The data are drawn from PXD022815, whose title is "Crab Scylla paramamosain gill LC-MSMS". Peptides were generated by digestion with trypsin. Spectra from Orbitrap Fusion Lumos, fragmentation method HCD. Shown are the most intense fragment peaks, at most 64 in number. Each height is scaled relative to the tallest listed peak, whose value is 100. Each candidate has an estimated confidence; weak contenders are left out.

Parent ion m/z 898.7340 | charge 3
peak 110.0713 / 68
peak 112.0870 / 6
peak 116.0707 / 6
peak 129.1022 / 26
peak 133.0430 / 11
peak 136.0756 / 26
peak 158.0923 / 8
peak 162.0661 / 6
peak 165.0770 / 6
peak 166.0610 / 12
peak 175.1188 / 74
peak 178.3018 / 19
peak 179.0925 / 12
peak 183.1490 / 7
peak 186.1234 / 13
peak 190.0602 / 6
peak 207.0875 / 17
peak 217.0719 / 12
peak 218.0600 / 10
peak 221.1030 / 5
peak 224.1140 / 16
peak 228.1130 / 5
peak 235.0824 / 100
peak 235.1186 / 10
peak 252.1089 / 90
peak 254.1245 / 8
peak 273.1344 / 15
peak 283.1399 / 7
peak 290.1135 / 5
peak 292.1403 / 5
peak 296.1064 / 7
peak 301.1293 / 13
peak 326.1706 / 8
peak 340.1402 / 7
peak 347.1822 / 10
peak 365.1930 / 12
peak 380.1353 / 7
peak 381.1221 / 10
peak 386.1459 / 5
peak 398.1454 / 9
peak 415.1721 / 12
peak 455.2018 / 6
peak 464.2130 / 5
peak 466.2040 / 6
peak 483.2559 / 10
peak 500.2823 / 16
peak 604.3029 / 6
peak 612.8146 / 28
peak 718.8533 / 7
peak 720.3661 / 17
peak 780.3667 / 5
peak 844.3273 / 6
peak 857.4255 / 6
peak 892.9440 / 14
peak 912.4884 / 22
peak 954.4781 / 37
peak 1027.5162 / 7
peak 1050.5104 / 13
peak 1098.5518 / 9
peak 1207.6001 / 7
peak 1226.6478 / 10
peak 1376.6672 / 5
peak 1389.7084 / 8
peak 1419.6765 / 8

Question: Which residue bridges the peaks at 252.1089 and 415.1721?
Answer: The match is tyrosine (Y): gap 163.0632, residue mass 163.0633.

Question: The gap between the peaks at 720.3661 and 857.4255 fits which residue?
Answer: That is a gap of 137.0594, so it matches histidine (H) (residue mass 137.0589).

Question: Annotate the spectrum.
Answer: {"175.12": "y1 +R", "500.28": "y4 +PLD", "720.37": "y6 +GY", "857.43": "y7 +H", "954.48": "y8 +P", "612.81": "y10(2+) +NR", "718.85": "y12(2+) +PD", "892.94": "y15(2+) +GKY", "252.11": "b2 +NH", "415.17": "b3 +Y", "398.15": "b6(2+) +GC[Carbamidomethyl]Y", "158.09": "y1-NH3", "483.26": "y4-NH3", "1207.60": "y10-NH3", "604.30": "y10-NH3(2+)", "1419.68": "y12-NH3", "235.08": "b2-NH3", "224.11": "a2", "186.12": "int GK", "218.06": "int GC[Carbamidomethyl]", "235.12": "int PH", "273.13": "int HY-CO", "292.14": "int PHG", "301.13": "int HY", "326.17": "int PLD", "381.12": "int YGC[Carbamidomethyl]", "455.20": "int PHGY", "464.21": "int YDGK", "110.07": "imm H", "112.09": "imm R-NH3", "133.04": "imm C(cam)", "136.08": "imm Y"}

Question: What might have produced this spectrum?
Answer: NHYGC[Carbamidomethyl]YDGKYPDNRPHGYPLDR
Confidence: very strong, 99%

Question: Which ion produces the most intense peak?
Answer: m/z 235.0824 is identified as b2-NH3, representing the first 2 residues (NH), charge 1+ after loss of ammonia.

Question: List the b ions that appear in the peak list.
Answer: b2, b3 and b6.

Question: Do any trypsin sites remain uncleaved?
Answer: Missed cleavage count: 1; located after K9.